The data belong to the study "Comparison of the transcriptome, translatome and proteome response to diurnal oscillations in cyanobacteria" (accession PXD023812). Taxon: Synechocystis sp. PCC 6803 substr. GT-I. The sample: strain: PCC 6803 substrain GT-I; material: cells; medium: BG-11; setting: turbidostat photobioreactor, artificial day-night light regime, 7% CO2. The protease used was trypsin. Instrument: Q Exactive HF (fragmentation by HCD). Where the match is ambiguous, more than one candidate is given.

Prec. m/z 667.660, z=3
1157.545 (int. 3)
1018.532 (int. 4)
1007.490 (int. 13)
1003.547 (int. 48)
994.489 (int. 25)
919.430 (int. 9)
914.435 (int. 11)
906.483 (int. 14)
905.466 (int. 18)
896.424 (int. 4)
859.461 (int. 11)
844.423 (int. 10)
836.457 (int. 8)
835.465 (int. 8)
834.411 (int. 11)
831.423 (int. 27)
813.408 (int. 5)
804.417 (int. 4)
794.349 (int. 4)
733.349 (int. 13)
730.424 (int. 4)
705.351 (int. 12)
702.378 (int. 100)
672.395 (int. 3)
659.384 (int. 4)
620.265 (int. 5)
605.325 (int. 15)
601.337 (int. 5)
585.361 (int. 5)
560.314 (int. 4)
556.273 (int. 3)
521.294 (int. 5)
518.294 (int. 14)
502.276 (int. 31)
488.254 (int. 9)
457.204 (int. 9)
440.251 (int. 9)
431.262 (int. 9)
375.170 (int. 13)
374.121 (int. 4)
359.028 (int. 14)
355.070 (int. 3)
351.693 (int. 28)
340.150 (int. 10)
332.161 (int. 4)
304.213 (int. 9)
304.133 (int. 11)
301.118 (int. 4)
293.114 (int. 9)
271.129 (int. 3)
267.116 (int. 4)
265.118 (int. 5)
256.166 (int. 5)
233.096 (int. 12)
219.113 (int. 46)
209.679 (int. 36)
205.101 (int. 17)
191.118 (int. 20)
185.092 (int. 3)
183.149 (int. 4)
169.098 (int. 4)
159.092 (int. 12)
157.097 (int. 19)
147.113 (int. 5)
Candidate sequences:
1. TMAAILENYYEPSSGQVK (0.99)
PTMs: none; Formula: C88H137N21O30S; Monoisotopic mass: 1999.9561 Da; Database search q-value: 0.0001; Order not shown by the fragments: T1-M2, E7-N8, G15-V17
Peaks accounted for:
147.113,y1 +K
431.262,y4 +GQV
518.294,y5 +S
605.325,y6 +S
702.378,y7 +P
351.693,y7++
831.423,y8 +E
994.489,y9 +Y
1157.545,y10 +Y
233.096,b2 +TM
304.133,b3 +A
375.170,b4 +A
488.254,b5 +I
601.337,b6 +L
844.423,b8 +EN
1007.490,b9 +Y
813.408,y8-H2O
205.101,a2
157.097,int(PS-CO)
185.092,int(PS)
256.166,int(AAI)
265.118,int(YE-CO)
293.114,int(YE)
457.204,int(PSSGQ)
556.273,int(PSSGQV)